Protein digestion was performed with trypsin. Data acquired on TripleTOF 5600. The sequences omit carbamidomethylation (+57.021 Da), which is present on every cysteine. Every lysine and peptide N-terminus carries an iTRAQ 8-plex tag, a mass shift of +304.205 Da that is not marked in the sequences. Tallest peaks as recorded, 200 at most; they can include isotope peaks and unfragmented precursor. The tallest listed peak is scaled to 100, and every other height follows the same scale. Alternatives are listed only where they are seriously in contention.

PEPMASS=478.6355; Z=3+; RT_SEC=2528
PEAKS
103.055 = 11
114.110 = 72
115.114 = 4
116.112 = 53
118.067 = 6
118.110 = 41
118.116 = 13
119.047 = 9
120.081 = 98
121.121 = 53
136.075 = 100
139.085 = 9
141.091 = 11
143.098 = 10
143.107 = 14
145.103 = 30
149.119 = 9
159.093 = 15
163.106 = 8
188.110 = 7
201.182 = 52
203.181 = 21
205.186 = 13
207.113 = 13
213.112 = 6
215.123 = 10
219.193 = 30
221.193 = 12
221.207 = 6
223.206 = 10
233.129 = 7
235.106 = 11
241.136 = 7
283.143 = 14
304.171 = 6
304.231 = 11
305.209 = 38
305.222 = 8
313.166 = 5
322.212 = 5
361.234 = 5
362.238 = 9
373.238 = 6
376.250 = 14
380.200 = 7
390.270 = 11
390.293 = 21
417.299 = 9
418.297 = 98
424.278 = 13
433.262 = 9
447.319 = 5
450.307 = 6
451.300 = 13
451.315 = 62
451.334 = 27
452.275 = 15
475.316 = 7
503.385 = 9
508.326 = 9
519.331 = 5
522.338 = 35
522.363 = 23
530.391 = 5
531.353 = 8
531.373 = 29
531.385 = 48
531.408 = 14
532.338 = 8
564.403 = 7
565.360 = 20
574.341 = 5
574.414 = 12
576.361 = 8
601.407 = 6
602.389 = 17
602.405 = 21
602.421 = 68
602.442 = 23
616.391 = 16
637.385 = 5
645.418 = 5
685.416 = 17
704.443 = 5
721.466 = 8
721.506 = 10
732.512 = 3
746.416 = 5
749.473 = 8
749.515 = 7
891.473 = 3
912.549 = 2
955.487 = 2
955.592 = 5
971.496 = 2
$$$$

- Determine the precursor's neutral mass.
  By the relation M = (m/z − 1.00728) × 3, M is 1432.885 Da.

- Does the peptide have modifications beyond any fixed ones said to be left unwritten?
  Modifications to report: none.

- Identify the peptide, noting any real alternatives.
  ILAFYAK
Confidence: 99%
Other candidates: none found

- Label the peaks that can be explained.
  136.075 -> Y immonium | 418.297 -> b1 | 114.110 -> reporter | 602.421 -> b3 | 451.315 -> y1 | 121.121 -> reporter | 116.112 -> reporter | 531.385 -> b2 | 118.110 -> reporter | 522.363 -> y2 | 685.416 -> y3 | 118.116 -> reporter | 574.414 -> a3 | 503.385 -> a2 | 749.473 -> b4 | 115.114 -> reporter | 912.549 -> b5

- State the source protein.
  BCL2 like 14 (BCL2L14, A0ABI7ZXS4), residues 39 to 45.